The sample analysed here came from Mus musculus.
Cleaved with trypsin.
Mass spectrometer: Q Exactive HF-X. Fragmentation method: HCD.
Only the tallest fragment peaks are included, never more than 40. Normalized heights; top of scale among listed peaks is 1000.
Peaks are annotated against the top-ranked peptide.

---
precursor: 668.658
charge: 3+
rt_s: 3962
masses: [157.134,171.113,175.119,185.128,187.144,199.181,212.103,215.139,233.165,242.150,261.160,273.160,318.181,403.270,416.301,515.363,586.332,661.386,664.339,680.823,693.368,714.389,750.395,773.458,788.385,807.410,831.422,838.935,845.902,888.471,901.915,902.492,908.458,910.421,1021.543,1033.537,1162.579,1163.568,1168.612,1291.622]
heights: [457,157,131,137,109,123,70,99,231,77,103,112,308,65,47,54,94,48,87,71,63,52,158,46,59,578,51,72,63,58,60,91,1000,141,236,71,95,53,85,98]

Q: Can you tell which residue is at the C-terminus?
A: Lysine, K.

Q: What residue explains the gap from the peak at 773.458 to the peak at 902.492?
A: A residue mass of 129.043, that of glutamate (E), matches the observed gap of 129.034.

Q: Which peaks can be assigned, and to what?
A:
a2: 157.134
b2: 185.128
y3: 416.301
y4: 515.363
y6: 773.458
y13++: 788.385
y14++: 845.902
y15-NH3++: 901.915
y7: 902.492
y15++: 910.421
y8: 1033.537
y9: 1162.579
y10: 1291.622

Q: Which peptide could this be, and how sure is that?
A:
  AIEDGNLEEMEEEVRLK, probability 0.99

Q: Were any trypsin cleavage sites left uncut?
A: Yes, 1; the enzyme did not cut after R15.

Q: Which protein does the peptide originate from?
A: SWI/SNF-related matrix-associated actin-dependent regulator of chromatin subfamily A member 2 (Smarca2, Q6DIC0), residues 1333 to 1349.

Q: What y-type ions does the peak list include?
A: y3, y4, y6, y7, y8, y9, y10, y13, y14 and y15.